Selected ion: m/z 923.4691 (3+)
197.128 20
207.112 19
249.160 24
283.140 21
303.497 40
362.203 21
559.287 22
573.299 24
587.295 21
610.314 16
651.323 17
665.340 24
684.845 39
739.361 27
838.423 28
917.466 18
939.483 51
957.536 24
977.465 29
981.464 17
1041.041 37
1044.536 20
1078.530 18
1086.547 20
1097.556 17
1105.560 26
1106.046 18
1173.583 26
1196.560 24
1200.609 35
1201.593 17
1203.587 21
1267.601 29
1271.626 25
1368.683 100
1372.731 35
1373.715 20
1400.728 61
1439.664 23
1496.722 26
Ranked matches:
  AYGPGIEPIGPVVGAPANFTVETFSAGK + a sodium ion in place of a proton (+21.982 Da) (site open) (tentative, 40%)
  other (tentative, 60%)
Observed mass: 2767.385 Da
Interpreted peaks:
int(PV)	197.128
a2	207.112
int(PAN)	283.140
y4	362.203
b6	559.287
y6	610.314
y13(2+)	684.845
y7	739.361
y8	838.423
prec-18(3+)	917.466
y9	939.483
b10	977.465
y10	1086.547
y22(2+)	1105.560
b12	1173.583
y11	1200.609
y12	1271.626
y13	1368.683
a15	1372.731
b15	1400.728
y15	1496.722

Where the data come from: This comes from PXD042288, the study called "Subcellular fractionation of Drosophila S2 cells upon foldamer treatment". This one is from Drosophila melanogaster. Sample details: material: cultured cells; medium: Schneider's Drosophila medium; time: 48 h. The proteins were cleaved with trypsin. Spectra were acquired by HCD fragmentation; the instrument was Q Exactive HF.